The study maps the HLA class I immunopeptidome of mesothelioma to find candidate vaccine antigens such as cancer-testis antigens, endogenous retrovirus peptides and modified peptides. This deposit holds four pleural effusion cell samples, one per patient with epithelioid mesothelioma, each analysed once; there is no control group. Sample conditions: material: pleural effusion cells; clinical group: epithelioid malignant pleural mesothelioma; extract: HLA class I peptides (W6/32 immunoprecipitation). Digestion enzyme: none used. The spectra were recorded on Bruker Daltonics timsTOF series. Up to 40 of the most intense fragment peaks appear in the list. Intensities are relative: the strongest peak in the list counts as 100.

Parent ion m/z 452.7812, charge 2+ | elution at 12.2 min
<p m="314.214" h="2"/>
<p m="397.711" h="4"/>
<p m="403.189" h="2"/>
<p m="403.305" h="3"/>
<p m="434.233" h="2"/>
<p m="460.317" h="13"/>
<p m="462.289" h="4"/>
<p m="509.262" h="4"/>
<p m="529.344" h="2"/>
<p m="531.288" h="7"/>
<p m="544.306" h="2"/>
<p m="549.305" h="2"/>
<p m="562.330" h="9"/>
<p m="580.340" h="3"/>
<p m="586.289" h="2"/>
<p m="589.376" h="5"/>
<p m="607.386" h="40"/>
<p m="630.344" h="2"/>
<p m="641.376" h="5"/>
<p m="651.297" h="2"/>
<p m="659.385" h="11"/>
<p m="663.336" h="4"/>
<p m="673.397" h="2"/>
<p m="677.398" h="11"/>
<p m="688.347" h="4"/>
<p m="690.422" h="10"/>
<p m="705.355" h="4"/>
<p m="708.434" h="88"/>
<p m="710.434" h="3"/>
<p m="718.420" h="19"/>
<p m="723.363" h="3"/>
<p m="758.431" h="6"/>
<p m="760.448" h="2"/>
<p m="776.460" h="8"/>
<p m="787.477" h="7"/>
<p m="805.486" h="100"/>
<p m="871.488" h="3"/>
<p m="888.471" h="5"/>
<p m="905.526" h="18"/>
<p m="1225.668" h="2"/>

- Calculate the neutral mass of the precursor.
  Evaluating 2 × (m/z − 1.00728) gives 903.548 Da.

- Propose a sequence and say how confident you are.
  VPTFGKKK
Probability: 0.99

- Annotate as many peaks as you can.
  403.305 [y3 +KKK]; 460.317 [y4 +G]; 607.386 [y5 +F]; 708.434 [y6 +T]; 805.486 [y7 +P]; 630.344 [b6]; 758.431 [b7 +K]; 690.422 [y6-H2O]; 787.477 [y7-H2O]; 314.214 [internal GKK]; 403.189 [internal PTFG]; 434.233 [internal TFGK]; 531.288 [internal PTFGK]; 659.385 [internal PTFGKK]

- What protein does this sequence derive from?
  Ubiquitin-like FUBI-ribosomal protein eS30 fusion protein (FAU, P62861), residues 120 to 127.

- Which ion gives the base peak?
  That's y7 at m/z 805.486, in other words the last 7 residues (PTFGKKK), charge 1+.

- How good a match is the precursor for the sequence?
  That is an error of -7.0 ppm, since the calculated m/z is 452.7844.

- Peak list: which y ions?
  y3, y4, y5, y6 and y7.